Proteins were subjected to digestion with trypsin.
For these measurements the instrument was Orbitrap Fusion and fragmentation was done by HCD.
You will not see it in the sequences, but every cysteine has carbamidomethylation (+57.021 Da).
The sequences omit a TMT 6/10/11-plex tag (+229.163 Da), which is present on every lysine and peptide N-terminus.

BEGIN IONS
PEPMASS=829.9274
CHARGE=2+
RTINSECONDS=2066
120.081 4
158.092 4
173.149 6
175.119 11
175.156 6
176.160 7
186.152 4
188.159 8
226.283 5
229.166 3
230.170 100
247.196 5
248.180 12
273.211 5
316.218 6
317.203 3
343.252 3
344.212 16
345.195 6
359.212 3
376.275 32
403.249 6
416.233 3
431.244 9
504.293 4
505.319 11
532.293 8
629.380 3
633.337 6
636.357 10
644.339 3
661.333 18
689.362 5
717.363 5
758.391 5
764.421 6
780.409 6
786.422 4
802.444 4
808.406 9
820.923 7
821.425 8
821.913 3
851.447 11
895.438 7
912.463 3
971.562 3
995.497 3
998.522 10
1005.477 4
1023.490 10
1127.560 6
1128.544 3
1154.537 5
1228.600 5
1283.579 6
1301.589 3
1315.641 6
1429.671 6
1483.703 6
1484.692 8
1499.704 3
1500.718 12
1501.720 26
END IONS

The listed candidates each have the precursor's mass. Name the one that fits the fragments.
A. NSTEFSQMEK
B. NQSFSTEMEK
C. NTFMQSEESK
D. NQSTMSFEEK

A, sequence NSTEFSQMEK. Totals of matched b and y ions: 18 for A, 8 for B, 4 for C and 6 for D.

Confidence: 99%
Labelled peaks: 120.081 (imm F) | 230.170 (tag ion) | 316.218 (a1+) | 344.212 (b1+) | 376.275 (y1+) | 403.249 (a2+) | 431.244 (b2+) | 504.293 (a3+) | 505.319 (y2+) | 532.293 (b3+) | 633.337 (a4+) | 636.357 (y3+) | 661.333 (b4+) | 764.421 (y4+) | 780.409 (a5+) | 808.406 (b5+) | 820.923 (precursor-H2O++) | 821.425 (precursor-H2O++ isotope) | 851.447 (y5+) | 895.438 (b6+) | 995.497 (a7+) | 998.522 (y6+) | 1005.477 (b7-H2O+) | 1023.490 (b7+) | 1127.560 (y7+) | 1154.537 (b8+) | 1228.600 (y8+) | 1283.579 (b9+) | 1315.641 (y9+)